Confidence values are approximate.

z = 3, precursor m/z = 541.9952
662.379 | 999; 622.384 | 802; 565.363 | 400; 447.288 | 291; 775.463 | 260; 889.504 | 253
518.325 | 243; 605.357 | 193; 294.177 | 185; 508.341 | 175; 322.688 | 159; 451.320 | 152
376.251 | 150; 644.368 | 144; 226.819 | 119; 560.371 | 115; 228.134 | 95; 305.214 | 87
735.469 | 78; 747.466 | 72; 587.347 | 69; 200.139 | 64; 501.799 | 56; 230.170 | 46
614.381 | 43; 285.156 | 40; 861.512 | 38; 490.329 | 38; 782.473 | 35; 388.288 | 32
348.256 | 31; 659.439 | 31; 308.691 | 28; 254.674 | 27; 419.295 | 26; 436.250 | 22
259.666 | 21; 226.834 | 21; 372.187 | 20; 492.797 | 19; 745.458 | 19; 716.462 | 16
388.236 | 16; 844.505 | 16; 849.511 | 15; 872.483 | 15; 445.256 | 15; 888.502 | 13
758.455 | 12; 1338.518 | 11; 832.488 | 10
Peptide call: (tmtpro)-AAASGLNLGGGK(tmtpro) (confidence 99%)
Matched intensity: 83%
Bonds covered: 11 of 11
Protein's organism: Bdellovibrio bacteriovorus
Neutral mass: 1622.964 Da
Ions assigned:
- 200.139: internal LN-28
- 228.134: internal LN
- 254.674: y2^2
- 285.156: internal GLN
- 305.214: whole tag
- 348.256: a1
- 372.187: internal SGLN
- 376.251: b1
- 419.295: a2
- 447.288: b2
- 451.320: y1
- 490.329: a3
- 501.799: y8-17^2
- 508.341: y2
- 518.325: b3
- 565.363: y3
- 587.347: b4-18
- 605.357: b4
- 622.384: y4
- 644.368: b5-18
- 662.379: b5
- 735.469: y5
- 747.466: a6
- 775.463: b6
- 832.488: y6-17
- 849.511: y6
- 861.512: a7
- 872.483: b7-17
- 889.504: b7

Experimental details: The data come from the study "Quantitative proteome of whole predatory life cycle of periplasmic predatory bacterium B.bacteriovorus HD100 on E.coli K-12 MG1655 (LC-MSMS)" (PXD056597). The biological source of the sample is Bdellovibrio bacteriovorus HD100. Sample conditions: strain: HD100 and K-12 MG1655; material: cell pellet; genotype: wild type; medium: Ca/HEPES buffer. Proteins were subjected to digestion with trypsin. Acquisition instrument: Orbitrap Fusion Lumos.